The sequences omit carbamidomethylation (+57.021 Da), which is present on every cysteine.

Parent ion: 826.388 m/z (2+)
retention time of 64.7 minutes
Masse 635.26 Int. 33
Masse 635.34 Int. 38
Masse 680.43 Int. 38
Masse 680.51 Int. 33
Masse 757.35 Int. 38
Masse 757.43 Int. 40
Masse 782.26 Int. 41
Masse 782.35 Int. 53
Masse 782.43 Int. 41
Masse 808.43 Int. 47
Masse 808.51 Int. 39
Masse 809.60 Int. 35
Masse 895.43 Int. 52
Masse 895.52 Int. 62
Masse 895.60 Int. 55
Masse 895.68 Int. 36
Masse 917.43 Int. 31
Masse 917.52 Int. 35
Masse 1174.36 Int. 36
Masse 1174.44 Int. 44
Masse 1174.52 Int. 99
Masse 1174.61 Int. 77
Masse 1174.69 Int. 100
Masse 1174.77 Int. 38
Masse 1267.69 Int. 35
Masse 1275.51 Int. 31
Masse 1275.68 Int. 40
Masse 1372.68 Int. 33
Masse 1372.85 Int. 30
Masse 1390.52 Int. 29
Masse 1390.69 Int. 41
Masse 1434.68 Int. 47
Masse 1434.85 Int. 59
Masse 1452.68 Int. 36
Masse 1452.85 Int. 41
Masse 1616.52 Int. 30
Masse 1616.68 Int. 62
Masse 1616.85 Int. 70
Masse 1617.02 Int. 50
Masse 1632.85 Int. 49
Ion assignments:
mz,ion
635.34,y5
782.35,y6 +F
895.52,y7 +I
1267.69,y11
757.43,b9
Interpretation: GGQAADSGIIFNDQMK
Posterior probability: 0.90
Calculated mass: 1650.7672 Da | Share of listed intensity explained: 12% | Bond coverage: 4 of 15 | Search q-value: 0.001 | Precursor neutral mass: 1650.761 Da | Order not fixed by the main ion series: G1-A5, D6-I9, N12-K16

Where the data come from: The study's record names Mycoplasmoides genitalium G37 and Mycoplasma mycoides subsp. capri str. GM12. The study tests whether the surface protein hexosylation system, which uses hexoses cleaved from exogenous oligosaccharides, is conserved in minimal-genome mycoplasmas, including the synthetic minimal bacterium JCVI-Syn3A. Membrane-enriched proteins were digested and analysed by LC-MS/MS to find hexosylated peptides and sites. Conditions of this sample: strain: JCVI-Syn3A; material: membrane-enriched cell fraction; genotype: synthetic minimal genome; medium: SP4 medium with 3 mg/mL maltose; time: stationary phase; extract: trypsin/Lys-C digest, C18 cleanup. Protease used: trypsin. The experiment used LTQ Orbitrap Velos Pro as its mass spectrometer. The fragment scans are low resolution (about ±0.5 m/z).